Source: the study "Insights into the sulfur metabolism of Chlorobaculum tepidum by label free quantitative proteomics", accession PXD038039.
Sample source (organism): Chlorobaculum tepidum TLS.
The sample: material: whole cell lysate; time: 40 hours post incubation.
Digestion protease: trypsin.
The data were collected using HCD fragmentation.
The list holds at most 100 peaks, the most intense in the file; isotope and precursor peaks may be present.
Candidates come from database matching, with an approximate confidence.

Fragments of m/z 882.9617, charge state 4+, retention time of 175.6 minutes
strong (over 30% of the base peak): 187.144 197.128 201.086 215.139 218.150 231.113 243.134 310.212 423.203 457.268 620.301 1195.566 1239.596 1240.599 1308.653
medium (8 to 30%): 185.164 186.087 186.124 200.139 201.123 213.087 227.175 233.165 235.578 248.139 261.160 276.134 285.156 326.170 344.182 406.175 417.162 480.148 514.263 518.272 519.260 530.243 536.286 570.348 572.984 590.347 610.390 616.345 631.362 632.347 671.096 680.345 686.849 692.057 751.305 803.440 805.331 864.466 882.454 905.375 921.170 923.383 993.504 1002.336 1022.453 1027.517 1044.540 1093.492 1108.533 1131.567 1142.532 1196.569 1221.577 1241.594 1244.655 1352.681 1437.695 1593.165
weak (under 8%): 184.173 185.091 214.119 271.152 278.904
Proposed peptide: QFFLITAKPVLFAANVAETDLPDGNEHTATVAK
Chance of being right: 0.90
Modifications: none
Elemental formula: C161H250N40O49
Monoisotopic mass: 3527.8300 Da
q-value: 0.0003
Species: Chlorobaculum tepidum
Measured neutral mass: 3527.818 Da
Assigned peaks: {"1239.596": "y12", "310.212": "PVL internal", "1240.599": "y12+i", "423.203": "b3", "620.301": "y12^2", "218.150": "y2", "1027.517": "y10", "248.139": "a2", "276.134": "b2", "519.260": "b4-NH3", "406.175": "b3-NH3", "1221.577": "y12-H2O", "536.286": "b4", "201.123": "y2-NH3", "518.272": "b4-H2O", "200.139": "y2-H2O", "631.362": "b5-H2O", "514.263": "y10^2", "1241.594": "y12+2i", "590.347": "y6", "285.156": "ANV internal", "417.162": "AETD internal", "803.440": "b7-H2O", "1352.681": "y13", "326.170": "DLP internal", "632.347": "b5-NH3"}